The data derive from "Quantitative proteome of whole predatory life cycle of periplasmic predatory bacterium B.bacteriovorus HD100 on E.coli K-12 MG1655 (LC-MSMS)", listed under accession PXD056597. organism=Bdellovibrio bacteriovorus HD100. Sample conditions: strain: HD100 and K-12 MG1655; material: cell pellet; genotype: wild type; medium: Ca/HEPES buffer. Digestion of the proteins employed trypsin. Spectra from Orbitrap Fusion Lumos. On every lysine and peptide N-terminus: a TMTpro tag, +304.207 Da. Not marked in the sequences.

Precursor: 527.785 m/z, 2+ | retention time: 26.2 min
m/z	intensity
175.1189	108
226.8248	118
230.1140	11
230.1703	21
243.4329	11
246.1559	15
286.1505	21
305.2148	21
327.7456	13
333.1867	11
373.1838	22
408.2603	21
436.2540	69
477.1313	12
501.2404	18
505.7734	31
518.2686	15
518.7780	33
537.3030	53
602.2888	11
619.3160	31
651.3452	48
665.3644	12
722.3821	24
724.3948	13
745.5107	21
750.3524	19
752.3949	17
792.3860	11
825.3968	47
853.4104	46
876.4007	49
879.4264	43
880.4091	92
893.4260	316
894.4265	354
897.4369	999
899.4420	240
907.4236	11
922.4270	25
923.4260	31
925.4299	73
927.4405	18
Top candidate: MTQGSAR (confidence 90%)
Calculated mass: 1053.5562 Da | Share of listed intensity explained: 15% | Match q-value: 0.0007 | Protein: FxsA protein (Bd3523, Q6MHL8) | Location: 116-122
Assigned peaks: [(175.1189, "y1"), (246.1559, "y2"), (333.1867, "y3"), (518.2686, "y5"), (619.3160, "y6"), (436.2540, "b1"), (537.3030, "b2"), (665.3644, "b3"), (722.3821, "b4"), (373.1838, "y4-NH3"), (501.2404, "y5-NH3"), (602.2888, "y6-NH3"), (792.3860, "b5-NH3"), (408.2603, "a1"), (518.7780, "parent-H2O(2+)"), (305.2148, "intact tag")]